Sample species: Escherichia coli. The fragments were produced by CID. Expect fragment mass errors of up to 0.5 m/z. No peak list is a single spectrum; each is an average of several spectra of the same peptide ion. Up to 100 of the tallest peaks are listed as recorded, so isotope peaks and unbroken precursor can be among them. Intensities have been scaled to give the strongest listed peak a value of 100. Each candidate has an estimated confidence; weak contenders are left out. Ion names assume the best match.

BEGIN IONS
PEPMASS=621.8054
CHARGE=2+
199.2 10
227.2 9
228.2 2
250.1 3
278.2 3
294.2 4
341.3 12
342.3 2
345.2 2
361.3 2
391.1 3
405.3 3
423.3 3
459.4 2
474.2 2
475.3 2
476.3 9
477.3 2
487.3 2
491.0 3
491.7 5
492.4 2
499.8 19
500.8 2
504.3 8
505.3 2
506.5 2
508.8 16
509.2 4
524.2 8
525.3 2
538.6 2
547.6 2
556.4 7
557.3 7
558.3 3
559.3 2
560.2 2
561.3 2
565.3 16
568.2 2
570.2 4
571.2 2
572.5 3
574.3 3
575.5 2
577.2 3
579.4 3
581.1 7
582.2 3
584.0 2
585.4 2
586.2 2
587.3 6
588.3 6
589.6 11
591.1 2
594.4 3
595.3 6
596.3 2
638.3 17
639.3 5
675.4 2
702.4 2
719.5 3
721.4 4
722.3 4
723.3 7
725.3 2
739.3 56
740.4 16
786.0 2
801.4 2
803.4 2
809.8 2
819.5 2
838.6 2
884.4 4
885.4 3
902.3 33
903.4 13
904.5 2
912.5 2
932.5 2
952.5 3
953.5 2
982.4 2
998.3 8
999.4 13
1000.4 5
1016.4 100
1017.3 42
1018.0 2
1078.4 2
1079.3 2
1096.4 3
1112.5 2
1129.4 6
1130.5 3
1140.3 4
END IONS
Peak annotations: {"199.2": "a2", "227.2": "b2", "294.2": "y2", "341.3": "b3", "423.3": "y3", "476.3": "a4", "499.8": "y8-H2O++", "504.3": "b4", "505.3": "b4 isotope", "508.8": "y8++", "524.2": "y4", "525.3": "y4 isotope", "565.3": "y9++", "587.3": "b5-H2O", "638.3": "y5", "639.3": "y5 isotope", "719.5": "b6", "721.4": "y6-H2O", "722.3": "y6-NH3", "739.3": "y6", "740.4": "y6 isotope", "884.4": "y7-H2O", "902.3": "y7", "903.4": "y7 isotope", "932.5": "b8-NH3", "999.4": "y8-NH3", "1000.4": "y8-NH3 isotope", "1016.4": "y8", "1017.3": "y8 isotope", "1096.4": "b9"}
Putative peptide: ILNYTNTEM(ox)K
How sure: very strong, 99%
PTMs: oxidation on M9
Elemental formula: C53H87N13O19S
Calculated mass: 1241.5962 Da
Cleavages seen: 9 of 9
Residues whose order the peaks leave open: none